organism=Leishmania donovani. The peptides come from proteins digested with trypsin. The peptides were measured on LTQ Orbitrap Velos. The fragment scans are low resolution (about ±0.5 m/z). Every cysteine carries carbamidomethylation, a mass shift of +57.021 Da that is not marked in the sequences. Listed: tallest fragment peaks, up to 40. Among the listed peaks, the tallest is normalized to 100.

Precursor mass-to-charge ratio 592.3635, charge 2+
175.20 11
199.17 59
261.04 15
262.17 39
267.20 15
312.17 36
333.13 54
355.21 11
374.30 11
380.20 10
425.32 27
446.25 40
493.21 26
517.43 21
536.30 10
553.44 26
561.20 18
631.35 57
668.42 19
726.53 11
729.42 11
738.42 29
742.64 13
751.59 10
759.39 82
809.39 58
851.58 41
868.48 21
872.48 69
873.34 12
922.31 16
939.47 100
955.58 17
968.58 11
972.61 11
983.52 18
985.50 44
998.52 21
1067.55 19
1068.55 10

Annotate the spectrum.
175.20 (y1) | 199.17 (b2) | 262.17 (y2) | 312.17 (b3) | 333.13 (y3) | 380.20 (y7++) | 425.32 (b4) | 446.25 (y4) | 493.21 (y9++) | 517.43 (y5) | 536.30 (b5-NH3) | 553.44 (b5) | 631.35 (y6) | 738.42 (b7) | 759.39 (y7) | 851.58 (b8) | 872.48 (y8) | 873.34 (y8 M+1) | 968.58 (y9-NH3) | 985.50 (y9) | 1067.55 (y10-NH3) | 1068.55 (y10-NH3 M+1)

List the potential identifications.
{"VVILQNAIASR": "confident"}